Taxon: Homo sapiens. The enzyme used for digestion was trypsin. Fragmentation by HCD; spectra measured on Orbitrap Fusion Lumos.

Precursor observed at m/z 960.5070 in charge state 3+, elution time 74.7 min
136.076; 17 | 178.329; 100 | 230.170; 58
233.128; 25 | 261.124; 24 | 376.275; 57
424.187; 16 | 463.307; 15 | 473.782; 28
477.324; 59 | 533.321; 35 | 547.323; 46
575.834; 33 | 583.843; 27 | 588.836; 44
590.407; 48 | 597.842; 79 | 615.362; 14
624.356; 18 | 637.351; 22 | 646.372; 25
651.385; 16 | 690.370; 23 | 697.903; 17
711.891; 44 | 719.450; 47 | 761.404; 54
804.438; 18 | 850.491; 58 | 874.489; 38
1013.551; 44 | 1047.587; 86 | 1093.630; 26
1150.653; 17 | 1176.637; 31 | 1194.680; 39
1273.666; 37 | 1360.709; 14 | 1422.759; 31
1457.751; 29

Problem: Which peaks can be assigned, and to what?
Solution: 376.28 is y1 +K[+229.1629], 477.32 is y2 +T, 590.41 is y3 +L, 719.45 is y4 +E, 850.49 is y5 +M, 1013.55 is y6 +Y, 1176.64 is y7 +Y, 1273.67 is y8 +P, 1360.71 is y9 +S, 1457.75 is y10 +P, 473.78 is b4(2+), 1093.63 is b5 +F, 547.32 is b5(2+), 1194.68 is b6 +T, 597.84 is b6(2+), 646.37 is b7(2+) +P, 1422.76 is b8 +M, 711.89 is b8(2+), 588.84 is b6-18(2+), 233.13 is PY-28 internal, 261.12 is PY internal, 424.19 is PYY internal, 136.08 is imm. Y, 230.17 is whole tag

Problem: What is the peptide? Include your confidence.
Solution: [+229.1629]-K[+229.1629]EETFTPMPSPYYMELTK[+229.1629], probability 0.99

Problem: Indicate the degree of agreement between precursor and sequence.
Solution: From the calculated m/z, 960.5108, an error of -3.9 ppm follows.

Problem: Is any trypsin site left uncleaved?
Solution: 1, located after K1.

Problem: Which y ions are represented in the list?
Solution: y1, y2, y3, y4, y5, y6, y7, y8, y9 and y10.